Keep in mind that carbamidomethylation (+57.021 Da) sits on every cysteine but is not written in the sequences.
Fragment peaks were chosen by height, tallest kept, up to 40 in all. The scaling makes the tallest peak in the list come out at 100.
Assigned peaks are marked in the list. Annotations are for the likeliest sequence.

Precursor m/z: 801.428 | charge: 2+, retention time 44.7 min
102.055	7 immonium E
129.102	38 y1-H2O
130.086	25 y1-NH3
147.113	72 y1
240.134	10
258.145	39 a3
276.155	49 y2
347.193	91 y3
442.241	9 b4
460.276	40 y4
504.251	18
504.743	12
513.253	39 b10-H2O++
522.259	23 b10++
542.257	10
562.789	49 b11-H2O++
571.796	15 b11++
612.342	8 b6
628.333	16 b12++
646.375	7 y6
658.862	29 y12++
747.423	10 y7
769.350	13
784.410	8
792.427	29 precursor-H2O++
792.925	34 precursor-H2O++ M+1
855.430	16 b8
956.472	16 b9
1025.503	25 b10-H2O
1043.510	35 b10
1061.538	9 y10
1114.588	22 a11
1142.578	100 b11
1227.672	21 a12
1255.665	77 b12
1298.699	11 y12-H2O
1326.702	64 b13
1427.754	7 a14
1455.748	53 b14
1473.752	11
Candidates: {"VADRVANETSVIAEK": "99%"}
Mods: none; Theoretical neutral mass: 1600.8420 Da; Bond coverage: 11 of 14; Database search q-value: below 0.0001; Source protein: YtxH domain-containing protein (DW712_04500, A0A139KM07); Neutral mass: 1600.841 Da

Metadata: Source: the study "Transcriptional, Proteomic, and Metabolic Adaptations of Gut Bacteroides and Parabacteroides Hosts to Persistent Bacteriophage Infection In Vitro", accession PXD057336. Cleaved with trypsin. Instrument = Orbitrap Exploris 480; fragmentation = HCD.